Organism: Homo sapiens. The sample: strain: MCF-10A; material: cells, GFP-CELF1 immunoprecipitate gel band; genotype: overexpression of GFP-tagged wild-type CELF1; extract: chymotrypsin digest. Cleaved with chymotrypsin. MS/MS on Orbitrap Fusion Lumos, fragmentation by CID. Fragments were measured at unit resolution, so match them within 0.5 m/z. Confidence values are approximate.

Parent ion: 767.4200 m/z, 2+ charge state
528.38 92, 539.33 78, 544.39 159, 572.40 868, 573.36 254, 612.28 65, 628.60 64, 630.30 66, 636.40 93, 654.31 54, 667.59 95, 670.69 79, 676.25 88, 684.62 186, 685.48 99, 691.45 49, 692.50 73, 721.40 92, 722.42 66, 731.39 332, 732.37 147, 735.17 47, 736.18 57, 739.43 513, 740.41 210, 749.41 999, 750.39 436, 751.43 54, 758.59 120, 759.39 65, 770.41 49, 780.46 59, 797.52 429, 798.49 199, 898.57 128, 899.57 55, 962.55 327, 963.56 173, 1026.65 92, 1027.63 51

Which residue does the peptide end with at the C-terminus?
Phenylalanine, i.e. F.

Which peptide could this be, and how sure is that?
* RNSTIPTKQTQIF	0.99

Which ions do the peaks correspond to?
[(544.39, "a5"), (572.40, "b5"), (573.36, "b5 iso1"), (636.40, "y5"), (758.59, "precursor-18^2"), (770.41, "b7"), (898.57, "b8"), (899.57, "b8 iso1"), (962.55, "y8"), (963.56, "y8 iso1"), (1026.65, "b9"), (1027.63, "b9 iso1")]

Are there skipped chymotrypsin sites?
There are none.

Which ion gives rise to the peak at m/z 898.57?
Ion: b8. m/z: 898.57. Corresponds to the first 8 residues (RNSTIPTK), charge 1+.